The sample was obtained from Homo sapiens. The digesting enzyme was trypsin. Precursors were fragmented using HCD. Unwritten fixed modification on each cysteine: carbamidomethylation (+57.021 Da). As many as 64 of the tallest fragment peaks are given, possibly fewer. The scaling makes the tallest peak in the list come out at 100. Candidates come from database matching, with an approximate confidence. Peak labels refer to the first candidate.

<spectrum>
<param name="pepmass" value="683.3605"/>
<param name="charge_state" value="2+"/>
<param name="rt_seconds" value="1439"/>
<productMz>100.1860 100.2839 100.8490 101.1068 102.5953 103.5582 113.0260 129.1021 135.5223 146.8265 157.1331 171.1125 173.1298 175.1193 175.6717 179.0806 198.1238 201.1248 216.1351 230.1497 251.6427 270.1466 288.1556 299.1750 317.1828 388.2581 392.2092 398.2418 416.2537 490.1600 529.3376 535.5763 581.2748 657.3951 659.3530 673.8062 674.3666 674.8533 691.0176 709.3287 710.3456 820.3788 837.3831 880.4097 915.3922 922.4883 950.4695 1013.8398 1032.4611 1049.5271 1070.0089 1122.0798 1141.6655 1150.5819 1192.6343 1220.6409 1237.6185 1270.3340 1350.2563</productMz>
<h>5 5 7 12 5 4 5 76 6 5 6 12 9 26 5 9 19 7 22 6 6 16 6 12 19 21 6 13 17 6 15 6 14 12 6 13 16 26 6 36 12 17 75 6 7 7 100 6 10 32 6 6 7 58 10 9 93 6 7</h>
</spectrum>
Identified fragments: 175.1193 y1 +R, 581.2748 y4 +QYN(deam), 709.3287 y5 +Q, 837.3831 y6 +Q, 950.4695 y7 +L, 1049.5271 y8 +V, 1150.5819 y9 +T, 1237.6185 y10 +S, 216.1351 b2 +KS, 317.1828 b3 +T, 416.2537 b4 +V, 529.3376 b5 +L, 657.3951 b6 +Q, 198.1238 b2-H2O, 299.1750 b3-H2O, 398.2418 b4-H2O, 101.1068 a1, 388.2581 a4, 674.3666 precursor-H2O^2, 674.8533 precursor-NH3^2, 173.1298 TV-CO internal, 201.1248 TV internal, 270.1466 STV-H2O internal, 288.1556 STV internal
Peptide: KSTVLQQQYN(deam)R
Confidence: likely, 65%
Alternative assignments: KSTVLQQQ(deam)YNR (unlikely, 30%)
Same sequence; the site is what is uncertain.
From protein: Talin-1 (TLN1, Q9Y490)
Protein positions: 428-438